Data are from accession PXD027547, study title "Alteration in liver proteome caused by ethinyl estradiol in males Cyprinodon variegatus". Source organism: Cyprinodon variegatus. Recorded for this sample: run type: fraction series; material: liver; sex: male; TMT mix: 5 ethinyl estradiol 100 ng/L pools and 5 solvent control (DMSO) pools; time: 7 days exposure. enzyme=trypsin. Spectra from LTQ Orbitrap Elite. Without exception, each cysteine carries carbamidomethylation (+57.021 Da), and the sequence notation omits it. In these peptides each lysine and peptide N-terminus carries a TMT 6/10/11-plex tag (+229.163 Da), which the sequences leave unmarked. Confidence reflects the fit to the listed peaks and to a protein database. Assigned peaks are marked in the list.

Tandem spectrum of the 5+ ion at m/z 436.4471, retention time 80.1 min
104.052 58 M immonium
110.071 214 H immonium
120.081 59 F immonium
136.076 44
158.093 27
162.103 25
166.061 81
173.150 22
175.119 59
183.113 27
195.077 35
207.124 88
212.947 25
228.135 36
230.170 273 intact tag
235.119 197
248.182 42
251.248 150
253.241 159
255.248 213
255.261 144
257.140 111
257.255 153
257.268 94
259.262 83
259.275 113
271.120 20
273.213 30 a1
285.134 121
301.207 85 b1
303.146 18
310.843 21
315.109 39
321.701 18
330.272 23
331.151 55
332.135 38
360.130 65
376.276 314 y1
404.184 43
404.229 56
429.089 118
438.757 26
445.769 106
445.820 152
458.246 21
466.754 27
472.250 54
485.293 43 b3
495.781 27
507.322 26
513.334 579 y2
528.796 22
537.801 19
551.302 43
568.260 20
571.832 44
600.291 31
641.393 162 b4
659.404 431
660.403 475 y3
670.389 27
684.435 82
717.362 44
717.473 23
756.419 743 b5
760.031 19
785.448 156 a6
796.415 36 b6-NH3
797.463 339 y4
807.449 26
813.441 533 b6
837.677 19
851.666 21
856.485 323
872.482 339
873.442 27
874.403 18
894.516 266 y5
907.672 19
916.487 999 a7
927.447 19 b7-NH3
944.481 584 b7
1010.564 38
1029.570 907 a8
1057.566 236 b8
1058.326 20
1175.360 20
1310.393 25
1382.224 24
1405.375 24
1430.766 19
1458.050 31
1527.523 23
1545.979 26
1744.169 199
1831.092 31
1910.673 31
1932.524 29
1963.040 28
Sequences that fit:
1) APSRN[Deamidated]GMILNPHFHK, high, 98%
Theoretical neutral mass: 2177.1934 Da | Bond coverage: 12 of 14 | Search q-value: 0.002 | Protein: 60S ribosomal protein L13 (A0A3Q2DCX1) | Protein positions: 2-16 | Species: Cyprinodon variegatus